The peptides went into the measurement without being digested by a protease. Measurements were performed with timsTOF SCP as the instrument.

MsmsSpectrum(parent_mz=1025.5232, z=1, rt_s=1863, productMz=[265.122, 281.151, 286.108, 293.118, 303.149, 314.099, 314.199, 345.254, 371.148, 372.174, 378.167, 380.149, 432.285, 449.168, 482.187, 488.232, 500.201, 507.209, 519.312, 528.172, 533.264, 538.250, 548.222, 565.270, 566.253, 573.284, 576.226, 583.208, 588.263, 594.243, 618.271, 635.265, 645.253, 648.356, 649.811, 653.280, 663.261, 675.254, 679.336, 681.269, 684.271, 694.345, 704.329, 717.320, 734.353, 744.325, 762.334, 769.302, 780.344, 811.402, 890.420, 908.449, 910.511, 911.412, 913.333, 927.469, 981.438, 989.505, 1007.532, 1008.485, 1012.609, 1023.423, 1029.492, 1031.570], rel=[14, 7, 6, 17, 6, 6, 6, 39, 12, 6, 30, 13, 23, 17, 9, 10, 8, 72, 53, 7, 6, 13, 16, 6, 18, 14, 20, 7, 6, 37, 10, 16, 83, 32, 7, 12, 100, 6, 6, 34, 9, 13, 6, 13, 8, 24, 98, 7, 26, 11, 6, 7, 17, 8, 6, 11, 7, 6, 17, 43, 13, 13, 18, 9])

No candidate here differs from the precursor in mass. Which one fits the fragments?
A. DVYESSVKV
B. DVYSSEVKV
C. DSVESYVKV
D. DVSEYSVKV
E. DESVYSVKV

Answer: A

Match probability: 99%
Annotated peaks: 265.122 (YE-CO internal), 293.118 (YE internal), 345.254 (y3), 378.167 (b3), 380.149 (YES internal), 432.285 (y4), 507.209 (b4), 519.312 (y5), 566.253 (a5), 576.226 (b5-H2O), 594.243 (b5), 648.356 (y6), 653.280 (a6), 663.261 (b6-H2O), 681.269 (b6), 762.334 (b7-H2O), 780.344 (b7), 811.402 (y7), 890.420 (b8-H2O), 908.449 (b8), 910.511 (y8), 1007.532 (prec-H2O), 1008.485 (prec-NH3)